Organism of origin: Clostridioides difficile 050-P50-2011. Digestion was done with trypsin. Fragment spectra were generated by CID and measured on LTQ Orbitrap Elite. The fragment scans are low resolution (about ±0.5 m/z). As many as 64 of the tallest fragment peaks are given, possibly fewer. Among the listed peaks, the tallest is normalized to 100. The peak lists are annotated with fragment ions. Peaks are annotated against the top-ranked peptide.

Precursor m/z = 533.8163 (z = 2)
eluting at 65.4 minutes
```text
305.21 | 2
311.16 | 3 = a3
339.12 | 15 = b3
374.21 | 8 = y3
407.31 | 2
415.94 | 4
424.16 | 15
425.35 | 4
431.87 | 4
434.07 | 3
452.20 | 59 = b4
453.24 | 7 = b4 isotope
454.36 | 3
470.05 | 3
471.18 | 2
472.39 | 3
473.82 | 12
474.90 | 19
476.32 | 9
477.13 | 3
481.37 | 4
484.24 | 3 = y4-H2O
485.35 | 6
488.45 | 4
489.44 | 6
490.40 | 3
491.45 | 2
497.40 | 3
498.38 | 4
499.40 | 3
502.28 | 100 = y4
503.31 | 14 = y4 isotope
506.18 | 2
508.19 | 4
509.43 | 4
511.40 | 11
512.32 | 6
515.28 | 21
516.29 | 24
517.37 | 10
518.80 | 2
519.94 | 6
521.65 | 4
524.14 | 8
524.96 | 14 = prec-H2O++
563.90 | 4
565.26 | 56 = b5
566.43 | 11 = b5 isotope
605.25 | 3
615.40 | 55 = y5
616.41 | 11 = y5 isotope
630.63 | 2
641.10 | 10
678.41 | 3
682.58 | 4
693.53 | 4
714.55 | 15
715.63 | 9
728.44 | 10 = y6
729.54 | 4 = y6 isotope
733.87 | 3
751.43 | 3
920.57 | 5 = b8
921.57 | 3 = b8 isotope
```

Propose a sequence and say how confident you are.
1) (-17.03)-QNLLIQNLK: firm

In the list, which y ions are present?
y3, y4, y5 and y6.

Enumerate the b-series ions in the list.
b3, b4, b5 and b8.